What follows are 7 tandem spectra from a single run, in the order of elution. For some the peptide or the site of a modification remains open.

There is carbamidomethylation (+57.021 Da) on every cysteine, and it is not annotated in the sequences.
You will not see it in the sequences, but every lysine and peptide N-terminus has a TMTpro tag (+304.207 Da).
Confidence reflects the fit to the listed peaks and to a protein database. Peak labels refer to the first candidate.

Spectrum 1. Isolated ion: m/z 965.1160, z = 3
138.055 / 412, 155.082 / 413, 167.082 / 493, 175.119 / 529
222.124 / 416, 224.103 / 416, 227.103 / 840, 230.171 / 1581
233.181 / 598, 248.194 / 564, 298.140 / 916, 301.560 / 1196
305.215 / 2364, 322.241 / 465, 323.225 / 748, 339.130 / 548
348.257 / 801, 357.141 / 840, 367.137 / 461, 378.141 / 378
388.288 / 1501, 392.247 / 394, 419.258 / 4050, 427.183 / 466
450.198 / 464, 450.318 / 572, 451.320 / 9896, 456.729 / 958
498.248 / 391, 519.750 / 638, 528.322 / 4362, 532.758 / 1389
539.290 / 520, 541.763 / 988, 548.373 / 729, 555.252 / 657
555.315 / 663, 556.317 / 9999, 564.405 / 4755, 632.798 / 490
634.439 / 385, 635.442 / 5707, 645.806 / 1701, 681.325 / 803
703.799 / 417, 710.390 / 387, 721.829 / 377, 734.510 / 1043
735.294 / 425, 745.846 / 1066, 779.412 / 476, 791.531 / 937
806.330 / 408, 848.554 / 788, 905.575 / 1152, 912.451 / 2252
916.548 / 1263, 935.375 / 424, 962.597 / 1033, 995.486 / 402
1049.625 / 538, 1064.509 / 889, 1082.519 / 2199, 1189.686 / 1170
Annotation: [(451.320, "y1"), (564.405, "y2"), (635.442, "y3"), (734.510, "y4"), (791.531, "y5"), (848.554, "y6"), (905.575, "y7"), (962.597, "y8"), (1049.625, "y9"), (419.258, "b1"), (556.317, "b2"), (710.390, "b4"), (912.451, "b6"), (456.729, "b6 2+"), (703.799, "b10 2+"), (1189.686, "y11-H3PO4"), (539.290, "b2-NH3"), (779.412, "b5-H2O"), (995.486, "b7-H3PO4"), (498.248, "b7-H3PO4 2+"), (1082.519, "b8-H3PO4"), (541.763, "b8-H3PO4 2+"), (528.322, "a2"), (155.082, "int. PG"), (227.103, "int. PE"), (298.140, "int. PEA"), (357.141, "int. PGSD"), (427.183, "int. PEAE"), (305.215, "intact tag")]
Top candidate: NHPGSDT[+79.9663]SPEAEAS[+79.9663]SGGGGVALK
P(correct): 60%
Also possible: NHPGSDTS[+79.9663]PEAEAS[+79.9663]SGGGGVALK (confidence 35%)
Positional isomers that this scan does not fully resolve.
Protein match: Large neutral amino acids transporter small subunit 2 (Slc7a8, Q9QXW9)

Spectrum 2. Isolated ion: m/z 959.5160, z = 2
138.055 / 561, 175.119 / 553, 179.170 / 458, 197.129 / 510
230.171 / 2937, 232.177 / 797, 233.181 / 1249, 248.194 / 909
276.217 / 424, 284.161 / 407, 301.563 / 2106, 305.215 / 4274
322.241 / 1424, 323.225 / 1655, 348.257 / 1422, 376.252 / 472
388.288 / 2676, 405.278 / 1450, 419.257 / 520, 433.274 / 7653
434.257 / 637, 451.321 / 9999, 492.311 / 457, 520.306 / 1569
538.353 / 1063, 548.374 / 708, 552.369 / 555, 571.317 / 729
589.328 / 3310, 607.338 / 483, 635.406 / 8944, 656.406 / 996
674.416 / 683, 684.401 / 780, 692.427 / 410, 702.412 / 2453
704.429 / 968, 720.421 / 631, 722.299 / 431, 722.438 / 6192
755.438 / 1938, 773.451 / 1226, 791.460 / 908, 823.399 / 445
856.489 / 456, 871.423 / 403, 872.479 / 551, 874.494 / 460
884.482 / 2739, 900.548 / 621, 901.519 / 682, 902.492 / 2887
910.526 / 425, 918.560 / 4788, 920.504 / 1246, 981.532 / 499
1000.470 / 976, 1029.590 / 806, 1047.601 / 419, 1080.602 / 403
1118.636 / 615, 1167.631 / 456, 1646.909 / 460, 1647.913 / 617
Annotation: [(451.321, "y1"), (538.353, "y2"), (635.406, "y3"), (722.438, "y4"), (918.560, "y6"), (1047.601, "y7"), (1118.636, "y8"), (433.274, "b1"), (520.306, "b2"), (871.423, "b5"), (1000.470, "b6"), (704.429, "y4-H2O"), (900.548, "y6-H2O"), (1029.590, "y7-H2O"), (589.328, "b3-H3PO4"), (702.412, "b4-H3PO4"), (773.451, "b5-H3PO4"), (902.492, "b6-H3PO4"), (405.278, "a1"), (492.311, "a2"), (910.526, "precursor-H3PO4 2+"), (197.129, "int. PV"), (284.161, "int. PVS"), (305.215, "intact tag")]
Top candidate: QSS[+79.9663]LAEPVSPSK
P(correct): 99%
Calculated mass: 1917.0106 Da | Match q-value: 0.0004 | Protein match: A-kinase anchor protein 10, mitochondrial (Akap10, O88845)

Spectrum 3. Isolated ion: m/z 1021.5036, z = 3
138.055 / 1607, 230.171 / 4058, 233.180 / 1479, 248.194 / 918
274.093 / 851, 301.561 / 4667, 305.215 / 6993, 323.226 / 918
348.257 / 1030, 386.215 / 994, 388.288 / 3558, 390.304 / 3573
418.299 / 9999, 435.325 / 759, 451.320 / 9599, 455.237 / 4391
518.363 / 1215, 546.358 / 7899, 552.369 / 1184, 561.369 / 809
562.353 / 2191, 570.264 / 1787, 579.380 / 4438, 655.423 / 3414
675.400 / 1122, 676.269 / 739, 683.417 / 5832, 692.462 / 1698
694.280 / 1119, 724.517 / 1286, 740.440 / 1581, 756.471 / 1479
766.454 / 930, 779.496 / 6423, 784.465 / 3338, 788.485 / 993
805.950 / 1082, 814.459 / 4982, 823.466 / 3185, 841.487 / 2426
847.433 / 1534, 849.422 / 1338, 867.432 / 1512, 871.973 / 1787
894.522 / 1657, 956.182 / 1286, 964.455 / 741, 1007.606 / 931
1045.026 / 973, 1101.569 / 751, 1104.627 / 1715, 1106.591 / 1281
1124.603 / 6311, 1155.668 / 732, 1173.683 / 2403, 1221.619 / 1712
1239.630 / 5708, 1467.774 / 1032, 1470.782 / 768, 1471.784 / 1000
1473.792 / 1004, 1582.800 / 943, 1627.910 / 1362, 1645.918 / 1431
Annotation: [(451.320, "y1"), (579.380, "y2"), (692.462, "y3"), (779.496, "y4"), (894.522, "y5"), (1007.606, "y6"), (418.299, "b1"), (546.358, "b2"), (683.417, "b3"), (784.465, "b4"), (841.487, "b5"), (1124.603, "b8"), (1239.630, "b9"), (561.369, "y2-H2O"), (562.353, "y2-NH3"), (1173.683, "y8-H3PO4"), (766.454, "b4-H2O"), (1106.591, "b8-H2O"), (1221.619, "b9-H2O"), (847.433, "b14-H3PO4 2+"), (390.304, "a1"), (518.363, "a2"), (655.423, "a3"), (756.471, "a4"), (386.215, "int. GATR"), (305.215, "intact tag")]
Top candidate: LQHTGPADDGATRS[+79.9663]PS[+79.9663]IDSIQK
P(correct): 95%
Calculated mass: 3061.4768 Da | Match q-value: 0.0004 | Protein match: Plakophilin-4 (Pkp4, Q68FH0)

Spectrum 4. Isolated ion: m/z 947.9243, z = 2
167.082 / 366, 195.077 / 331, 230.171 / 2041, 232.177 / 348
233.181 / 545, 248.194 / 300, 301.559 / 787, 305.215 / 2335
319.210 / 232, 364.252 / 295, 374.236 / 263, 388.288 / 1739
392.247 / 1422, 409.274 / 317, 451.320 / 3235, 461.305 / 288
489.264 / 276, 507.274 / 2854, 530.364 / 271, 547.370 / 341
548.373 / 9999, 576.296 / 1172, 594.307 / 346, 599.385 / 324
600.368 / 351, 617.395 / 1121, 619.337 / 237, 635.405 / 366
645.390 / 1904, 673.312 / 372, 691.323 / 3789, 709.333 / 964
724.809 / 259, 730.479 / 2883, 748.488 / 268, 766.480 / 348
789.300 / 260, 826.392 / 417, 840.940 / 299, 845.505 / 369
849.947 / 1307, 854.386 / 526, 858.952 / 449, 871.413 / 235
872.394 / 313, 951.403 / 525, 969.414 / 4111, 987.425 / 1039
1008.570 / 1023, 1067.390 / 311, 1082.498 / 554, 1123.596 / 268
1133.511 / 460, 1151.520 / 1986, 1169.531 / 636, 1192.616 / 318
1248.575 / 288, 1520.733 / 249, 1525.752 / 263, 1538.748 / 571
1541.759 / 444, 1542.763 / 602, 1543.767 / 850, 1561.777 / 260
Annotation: [(451.320, "y1"), (548.373, "y2"), (392.247, "b1"), (507.274, "b2"), (789.300, "b4"), (1067.390, "b6"), (530.364, "y2-H2O"), (617.395, "y3-H3PO4"), (730.479, "y4-H3PO4"), (845.505, "y5-H3PO4"), (1008.570, "y6-H3PO4"), (1123.596, "y7-H3PO4"), (489.264, "b2-H2O"), (576.296, "b3-H3PO4"), (691.323, "b4-H3PO4"), (854.386, "b5-H3PO4"), (969.414, "b6-H3PO4"), (1082.498, "b7-H3PO4"), (364.252, "a1"), (305.215, "intact tag")]
Top candidate: SDS[+79.9663]DYDLS[+79.9663]PK
P(correct): 99%
Calculated mass: 1893.8296 Da

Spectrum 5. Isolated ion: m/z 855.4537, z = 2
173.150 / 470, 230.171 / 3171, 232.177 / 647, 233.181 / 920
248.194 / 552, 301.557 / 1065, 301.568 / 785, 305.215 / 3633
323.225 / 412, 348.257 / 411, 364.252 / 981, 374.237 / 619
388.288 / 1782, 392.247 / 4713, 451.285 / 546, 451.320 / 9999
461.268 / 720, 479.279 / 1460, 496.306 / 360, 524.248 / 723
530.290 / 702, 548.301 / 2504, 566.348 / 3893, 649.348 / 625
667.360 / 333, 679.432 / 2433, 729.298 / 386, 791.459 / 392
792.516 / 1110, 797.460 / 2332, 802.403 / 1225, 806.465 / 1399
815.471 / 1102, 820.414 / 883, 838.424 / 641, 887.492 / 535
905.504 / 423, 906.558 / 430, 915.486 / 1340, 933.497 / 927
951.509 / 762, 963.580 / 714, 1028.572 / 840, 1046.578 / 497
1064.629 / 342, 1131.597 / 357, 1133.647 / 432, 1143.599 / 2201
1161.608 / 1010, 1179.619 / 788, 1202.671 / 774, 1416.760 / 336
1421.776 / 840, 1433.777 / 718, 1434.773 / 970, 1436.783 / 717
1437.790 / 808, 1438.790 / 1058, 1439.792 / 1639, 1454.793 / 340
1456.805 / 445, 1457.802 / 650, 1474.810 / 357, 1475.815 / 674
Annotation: [(451.320, "y1"), (566.348, "y2"), (679.432, "y3"), (792.516, "y4"), (906.558, "y5"), (963.580, "y6"), (1064.629, "y7"), (392.247, "b1"), (479.279, "b2"), (1133.647, "y8-H3PO4"), (461.268, "b2-H2O"), (548.301, "b3-H3PO4"), (649.348, "b4-H3PO4"), (820.414, "b6-H3PO4"), (933.497, "b7-H3PO4"), (1046.578, "b8-H3PO4"), (1161.608, "b9-H3PO4"), (364.252, "a1"), (451.285, "a2"), (806.465, "precursor-H3PO4 2+"), (305.215, "intact tag")]
Top candidate: SSS[+79.9663]TGNLLDK
P(correct): 95%
Calculated mass: 1708.8894 Da | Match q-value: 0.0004 | Protein match: BAR/IMD domain-containing adapter protein 2 (Baiap2, Q8BKX1)

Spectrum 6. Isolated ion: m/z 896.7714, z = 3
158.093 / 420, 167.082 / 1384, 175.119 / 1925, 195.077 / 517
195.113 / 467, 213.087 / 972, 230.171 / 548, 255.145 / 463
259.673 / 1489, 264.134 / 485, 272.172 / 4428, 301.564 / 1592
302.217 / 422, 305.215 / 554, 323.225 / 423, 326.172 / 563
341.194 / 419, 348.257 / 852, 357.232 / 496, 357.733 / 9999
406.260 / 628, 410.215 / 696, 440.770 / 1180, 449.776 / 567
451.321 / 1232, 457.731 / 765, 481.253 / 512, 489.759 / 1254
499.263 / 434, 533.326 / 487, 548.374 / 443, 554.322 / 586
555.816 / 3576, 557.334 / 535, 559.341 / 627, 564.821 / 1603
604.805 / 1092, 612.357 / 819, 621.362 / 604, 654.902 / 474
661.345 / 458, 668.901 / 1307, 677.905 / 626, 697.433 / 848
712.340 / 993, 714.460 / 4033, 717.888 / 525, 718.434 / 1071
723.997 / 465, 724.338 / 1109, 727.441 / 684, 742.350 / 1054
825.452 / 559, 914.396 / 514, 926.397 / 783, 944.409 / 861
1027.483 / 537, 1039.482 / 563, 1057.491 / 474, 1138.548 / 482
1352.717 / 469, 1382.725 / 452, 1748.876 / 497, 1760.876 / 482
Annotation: [(175.119, "y1"), (272.172, "y2"), (259.673, "b2 2+"), (604.805, "b8 2+"), (661.345, "b9 2+"), (717.888, "b10 2+"), (158.093, "y1-NH3"), (255.145, "y2-NH3"), (341.194, "y3-H3PO4"), (499.263, "y5-H3PO4"), (742.350, "y7-H3PO4"), (944.409, "y9-H3PO4"), (1057.491, "y10-H3PO4"), (1382.725, "y13-H3PO4"), (714.460, "b4-H3PO4"), (357.733, "b4-H3PO4 2+"), (406.260, "b5-H3PO4 2+"), (449.776, "b6-H3PO4 2+"), (489.759, "b6-H2O 2+"), (555.816, "b8-H3PO4 2+"), (612.357, "b9-H3PO4 2+"), (668.901, "b10-H3PO4 2+"), (718.434, "b11-H3PO4 2+"), (213.087, "int. PD"), (326.172, "int. PDI"), (305.215, "intact tag")]
Top candidate: GRLT[+79.9663]PSPDIIVLSDNEASS[+79.9663]PR
P(correct): 95%
Calculated mass: 2687.2893 Da | Protein match: Transcriptional repressor p66-beta (Gatad2b, Q8VHR5)

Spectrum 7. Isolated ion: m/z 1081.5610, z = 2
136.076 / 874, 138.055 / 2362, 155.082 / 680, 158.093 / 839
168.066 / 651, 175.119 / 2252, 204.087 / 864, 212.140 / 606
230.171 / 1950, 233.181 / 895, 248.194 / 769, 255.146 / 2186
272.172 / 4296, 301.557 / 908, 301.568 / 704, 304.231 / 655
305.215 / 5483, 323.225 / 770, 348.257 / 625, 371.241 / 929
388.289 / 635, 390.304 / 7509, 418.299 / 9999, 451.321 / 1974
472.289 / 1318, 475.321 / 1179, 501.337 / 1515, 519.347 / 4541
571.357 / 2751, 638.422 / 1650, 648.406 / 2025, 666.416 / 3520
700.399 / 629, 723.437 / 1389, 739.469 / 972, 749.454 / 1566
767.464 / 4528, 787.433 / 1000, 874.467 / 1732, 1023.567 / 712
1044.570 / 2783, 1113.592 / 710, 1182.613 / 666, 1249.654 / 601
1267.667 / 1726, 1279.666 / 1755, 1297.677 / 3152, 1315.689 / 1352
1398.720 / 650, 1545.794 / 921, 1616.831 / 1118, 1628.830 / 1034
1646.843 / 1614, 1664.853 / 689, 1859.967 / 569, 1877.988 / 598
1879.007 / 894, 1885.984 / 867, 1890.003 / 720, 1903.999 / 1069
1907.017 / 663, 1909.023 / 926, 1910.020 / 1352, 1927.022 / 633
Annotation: [(175.119, "y1"), (272.172, "y2"), (371.241, "y3"), (472.289, "y4"), (571.357, "y5"), (700.399, "y6"), (787.433, "y7"), (874.467, "y8"), (1044.570, "y10"), (418.299, "b1"), (519.347, "b2"), (666.416, "b3"), (767.464, "b4"), (158.093, "y1-NH3"), (255.146, "y2-NH3"), (1113.592, "y11-H3PO4"), (1297.677, "y13-H3PO4"), (1398.720, "y14-H3PO4"), (1545.794, "y15-H3PO4"), (1646.843, "y16-H3PO4"), (501.337, "b2-H2O"), (648.406, "b3-H2O"), (749.454, "b4-H2O"), (390.304, "a1"), (638.422, "a3"), (739.469, "a4"), (305.215, "intact tag")]
Top candidate: ITFTPSS[+79.9663]GISSEVTVPR
P(correct): 85%
Also possible: ITFTPS[+79.9663]SGISSEVTVPR (confidence 15%)
Positional isomers that this scan does not fully resolve.
Calculated mass: 2161.0993 Da | Protein match: Tenascin-R (Tnr, Q8BYI9)

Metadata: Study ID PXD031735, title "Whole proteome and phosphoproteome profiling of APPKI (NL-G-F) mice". Organism of origin: Mus musculus. Sample conditions: material: brain. Peptides were produced with trypsin as the protease. Instrument: Q Exactive HF (fragmentation by HCD).